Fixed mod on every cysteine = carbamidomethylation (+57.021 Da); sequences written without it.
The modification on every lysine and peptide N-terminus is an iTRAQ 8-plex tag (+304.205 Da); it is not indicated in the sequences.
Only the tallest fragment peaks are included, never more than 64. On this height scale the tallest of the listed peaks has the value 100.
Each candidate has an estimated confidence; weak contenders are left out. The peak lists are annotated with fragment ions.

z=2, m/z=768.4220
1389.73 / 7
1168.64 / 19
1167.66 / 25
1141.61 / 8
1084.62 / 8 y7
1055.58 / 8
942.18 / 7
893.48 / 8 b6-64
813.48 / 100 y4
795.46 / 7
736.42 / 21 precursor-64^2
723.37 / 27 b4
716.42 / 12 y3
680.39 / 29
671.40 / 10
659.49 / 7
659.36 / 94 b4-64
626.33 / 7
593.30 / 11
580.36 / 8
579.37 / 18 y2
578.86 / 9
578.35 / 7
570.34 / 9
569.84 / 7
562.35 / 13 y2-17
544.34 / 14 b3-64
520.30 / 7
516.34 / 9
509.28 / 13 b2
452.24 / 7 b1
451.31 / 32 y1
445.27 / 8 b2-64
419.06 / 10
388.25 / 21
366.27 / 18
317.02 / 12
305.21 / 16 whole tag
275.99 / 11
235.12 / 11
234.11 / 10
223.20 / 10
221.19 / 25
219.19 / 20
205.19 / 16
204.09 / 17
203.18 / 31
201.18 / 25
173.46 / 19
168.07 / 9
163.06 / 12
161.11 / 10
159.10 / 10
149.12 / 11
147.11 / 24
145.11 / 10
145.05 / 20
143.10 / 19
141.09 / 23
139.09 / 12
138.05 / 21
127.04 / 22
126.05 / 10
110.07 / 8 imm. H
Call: M[+15.9949]GVDPHQK [99%]
Modifications: oxidation on M1
Chemical formula: C52[13C]14H110N18[15N]2O19S
Theoretical neutral mass: 1534.8387 Da
Precursor error: -6.0 ppm
Matched intensity: 37%
Cleavages seen: 6 of 7
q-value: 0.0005
Specificity: one end was not made by the enzyme

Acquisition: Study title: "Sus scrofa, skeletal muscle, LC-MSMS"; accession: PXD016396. Source organism: Sus scrofa domesticus. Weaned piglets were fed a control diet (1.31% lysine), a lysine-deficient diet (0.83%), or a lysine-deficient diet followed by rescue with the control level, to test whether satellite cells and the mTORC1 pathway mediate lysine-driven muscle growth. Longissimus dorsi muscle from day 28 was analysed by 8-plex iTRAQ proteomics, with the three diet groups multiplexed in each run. The sample: run type: fraction series; strain: Duroc x Landrace x Large White crossbred; material: longissimus dorsi skeletal muscle; multiplexed diets: control (1.31% lysine), lysine deficiency (0.83% lysine), lysine rescue, pooled reference; fraction: 10. Cleaved with trypsin. Note that the data were acquired on Orbitrap Fusion with HCD fragmentation.